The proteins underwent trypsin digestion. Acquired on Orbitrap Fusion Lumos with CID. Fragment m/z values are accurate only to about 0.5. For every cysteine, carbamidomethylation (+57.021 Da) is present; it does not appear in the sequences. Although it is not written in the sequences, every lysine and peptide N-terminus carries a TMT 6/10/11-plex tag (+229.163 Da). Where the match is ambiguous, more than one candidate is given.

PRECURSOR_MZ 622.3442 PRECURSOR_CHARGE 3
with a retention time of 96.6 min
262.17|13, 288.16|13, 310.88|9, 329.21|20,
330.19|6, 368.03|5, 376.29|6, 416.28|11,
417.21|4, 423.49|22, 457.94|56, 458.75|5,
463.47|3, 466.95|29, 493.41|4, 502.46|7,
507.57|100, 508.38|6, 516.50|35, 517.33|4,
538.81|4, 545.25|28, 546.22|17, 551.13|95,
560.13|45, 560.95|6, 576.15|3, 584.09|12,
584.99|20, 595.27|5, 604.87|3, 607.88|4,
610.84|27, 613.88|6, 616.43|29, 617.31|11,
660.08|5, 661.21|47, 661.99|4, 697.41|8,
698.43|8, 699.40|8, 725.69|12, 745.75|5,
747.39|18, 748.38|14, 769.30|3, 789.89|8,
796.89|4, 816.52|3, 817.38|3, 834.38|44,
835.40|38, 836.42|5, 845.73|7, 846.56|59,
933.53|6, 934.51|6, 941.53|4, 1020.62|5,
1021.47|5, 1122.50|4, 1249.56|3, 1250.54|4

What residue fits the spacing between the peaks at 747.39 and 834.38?
Between the peaks lies a gap of 86.99, matching serine (S), for which the residue mass is 87.03.

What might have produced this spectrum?
VPPPPQSVSMAEQLR
How sure: 0.99
Alternatives: -

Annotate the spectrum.
507.57: b8-H2O^2, 551.13: b9-H2O^2, 457.94: b7-H2O^2, 661.21: b11^2, 560.13: b9^2, 834.38: y7, 516.50: b8^2, 466.95: b7^2, 545.25: y4, 423.49: b6^2, 329.21: b1, 747.39: y6, 288.16: y2, 262.17: b3^2, 725.69: b12^2, 416.28: y3, 310.88: b4^2, 933.53: y8, 1020.62: y9, 417.21: y3 13C, 1249.56: b10

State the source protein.
SHC-transforming protein 1 (SHC1, P29353), residues 470 to 484.

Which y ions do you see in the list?
y2, y3, y4, y6, y7, y8 and y9.

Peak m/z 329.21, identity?
The peak at m/z 329.21 is the ion b1, which here means the first residue (V), charge 1+.